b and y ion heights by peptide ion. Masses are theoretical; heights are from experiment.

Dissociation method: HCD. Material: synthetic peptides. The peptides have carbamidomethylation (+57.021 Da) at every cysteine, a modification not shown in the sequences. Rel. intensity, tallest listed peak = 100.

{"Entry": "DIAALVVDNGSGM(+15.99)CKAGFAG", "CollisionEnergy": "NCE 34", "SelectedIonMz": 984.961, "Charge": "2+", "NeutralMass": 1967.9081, "mz": [147.076, 229.118, 294.145, 300.155, 351.166, 371.193, 484.277, 550.298, 583.345, 682.413, 710.329, 857.364, 914.386, 1001.418, 1058.439, 1172.482, 1287.509, 1386.578, 1485.646], "ab": [4, 30, 2, 80, 1, 100, 47, 8, 17, 2, 6, 2, 3, 2, 4, 4, 4, 4, 1], "ann": ["y2", "b2", "y3", "b3", "y4", "b4", "b5", "y6", "b6", "b7", "y7", "y8", "y9", "y10", "y11", "y12", "y13", "y14", "y15"]}

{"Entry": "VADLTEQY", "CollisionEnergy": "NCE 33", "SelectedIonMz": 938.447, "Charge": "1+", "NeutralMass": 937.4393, "mz": [171.113, 182.081, 286.140, 310.140, 399.224, 439.182, 500.271, 540.230, 629.314, 757.373], "ab": [11, 12, 100, 20, 11, 2, 15, 4, 10, 3], "ann": ["b2", "y1", "b3", "y2", "b4", "y3", "b5", "y4", "b6", "b7"]}

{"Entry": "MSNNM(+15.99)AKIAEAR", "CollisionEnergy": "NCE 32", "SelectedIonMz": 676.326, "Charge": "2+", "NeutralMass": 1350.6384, "mz": [175.119, 219.080, 246.156, 375.199, 446.236, 510.269, 553.752, 559.320, 567.290, 610.806, 687.415, 758.452, 905.487, 1106.497], "ab": [18, 16, 100, 18, 76, 23, 35, 76, 36, 49, 33, 48, 15, 15], "ann": ["y1", "b2", "y2", "y3", "y4", "y9²⁺", "b10²⁺", "y5", "y10²⁺", "y11²⁺", "y6", "y7", "y8", "b10"]}